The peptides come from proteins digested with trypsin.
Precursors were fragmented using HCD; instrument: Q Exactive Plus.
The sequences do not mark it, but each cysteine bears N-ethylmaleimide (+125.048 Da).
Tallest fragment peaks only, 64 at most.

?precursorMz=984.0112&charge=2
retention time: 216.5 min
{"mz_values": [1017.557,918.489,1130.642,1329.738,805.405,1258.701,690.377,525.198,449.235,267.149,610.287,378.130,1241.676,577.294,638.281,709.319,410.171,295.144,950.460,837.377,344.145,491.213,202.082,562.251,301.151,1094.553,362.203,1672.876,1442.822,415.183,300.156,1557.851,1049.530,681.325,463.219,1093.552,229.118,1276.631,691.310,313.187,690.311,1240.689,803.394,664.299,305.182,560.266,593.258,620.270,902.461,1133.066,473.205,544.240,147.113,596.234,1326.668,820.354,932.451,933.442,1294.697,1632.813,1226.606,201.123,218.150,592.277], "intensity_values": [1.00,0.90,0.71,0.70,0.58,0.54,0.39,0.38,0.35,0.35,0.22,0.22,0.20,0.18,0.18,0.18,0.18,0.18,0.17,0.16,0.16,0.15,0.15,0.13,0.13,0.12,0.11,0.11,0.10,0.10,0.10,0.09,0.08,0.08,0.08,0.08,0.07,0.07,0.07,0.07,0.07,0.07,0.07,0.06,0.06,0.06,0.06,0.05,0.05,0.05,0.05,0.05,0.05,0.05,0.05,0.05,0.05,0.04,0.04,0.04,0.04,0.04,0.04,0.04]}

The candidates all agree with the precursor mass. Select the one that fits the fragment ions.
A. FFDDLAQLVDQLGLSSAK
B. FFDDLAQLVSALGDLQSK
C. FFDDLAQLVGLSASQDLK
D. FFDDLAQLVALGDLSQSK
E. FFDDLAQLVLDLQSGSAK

E - FFDDLAQLVLDLQSGSAK.

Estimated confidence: almost certain
Explained peaks: 147.11 -> y1 +K, 218.15 -> y2 +A, 305.18 -> y3 +S, 362.20 -> y4 +G, 449.24 -> y5 +S, 577.29 -> y6 +Q, 690.38 -> y7 +L, 805.41 -> y8 +D, 918.49 -> y9 +L, 1017.56 -> y10 +V, 1130.64 -> y11 +L, 1258.70 -> y12 +Q, 1329.74 -> y13 +A, 1442.82 -> y14 +L, 1557.85 -> y15 +D, 1672.88 -> y16 +D, 295.14 -> b2 +FF, 410.17 -> b3 +D, 525.20 -> b4 +D, 638.28 -> b5 +L, 709.32 -> b6 +A, 837.38 -> b7 +Q, 950.46 -> b8 +L, 1049.53 -> b9 +V, 201.12 -> y2-17, 560.27 -> y6-17, 1240.69 -> y12-18, 1241.68 -> y12-17, 620.27 -> b5-18, 691.31 -> b6-18, 820.35 -> b7-17, 932.45 -> b8-18, 933.44 -> b8-17, 267.15 -> a2, 610.29 -> a5, 681.33 -> a6, 229.12 -> DL internal, 300.16 -> DLA internal, 313.19 -> LAQ internal, 344.15 -> DDL internal, 378.13 -> FDD internal, 415.18 -> DDLA internal, 491.21 -> FDDL internal